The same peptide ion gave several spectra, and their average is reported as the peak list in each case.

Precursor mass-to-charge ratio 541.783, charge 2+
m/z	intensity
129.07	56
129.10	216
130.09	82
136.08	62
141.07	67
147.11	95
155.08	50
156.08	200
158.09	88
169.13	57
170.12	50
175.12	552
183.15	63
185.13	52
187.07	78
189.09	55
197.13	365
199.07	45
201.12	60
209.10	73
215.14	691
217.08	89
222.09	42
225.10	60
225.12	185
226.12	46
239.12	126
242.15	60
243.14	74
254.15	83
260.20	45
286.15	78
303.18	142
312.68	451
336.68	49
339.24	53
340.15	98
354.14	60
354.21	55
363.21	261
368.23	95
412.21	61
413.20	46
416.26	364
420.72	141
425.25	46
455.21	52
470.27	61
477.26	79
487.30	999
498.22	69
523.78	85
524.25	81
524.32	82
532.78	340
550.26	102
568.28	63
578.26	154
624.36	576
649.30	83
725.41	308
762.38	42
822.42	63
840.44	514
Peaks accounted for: 158.09 -> y1-NH3 | 175.12 -> y1 | 185.13 -> AL internal | 189.09 -> DT-CO internal | 199.07 -> DT-H2O internal | 209.10 -> HA internal | 215.14 -> a2 | 217.08 -> DT internal | 225.12 -> b2-H2O | 239.12 -> TH internal | 242.15 -> LQ internal | 243.14 -> b2 | 286.15 -> y2-NH3 | 303.18 -> y2 | 312.68 -> y5++ | 340.15 -> b3-H2O | 354.14 -> DTH internal | 363.21 -> y6++ | 412.21 -> y7-NH3++ | 416.26 -> y3 | 420.72 -> y7++ | 470.27 -> y4-NH3 | 477.26 -> y8++ | 487.30 -> y4 | 532.78 -> precursor-H2O++ | 578.26 -> b5-H2O | 624.36 -> y5 | 649.30 -> b6-H2O | 725.41 -> y6 | 762.38 -> b7-H2O | 822.42 -> y7-H2O | 840.44 -> y7
Proposed peptide: ELDTHALQR - 99%
Modified residues: none
Calculated monoisotopic mass: 1081.5516 Da
Share of listed intensity explained: 72%

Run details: In terms of species, the sample is from Escherichia coli. Acquired with HCD fragmentation.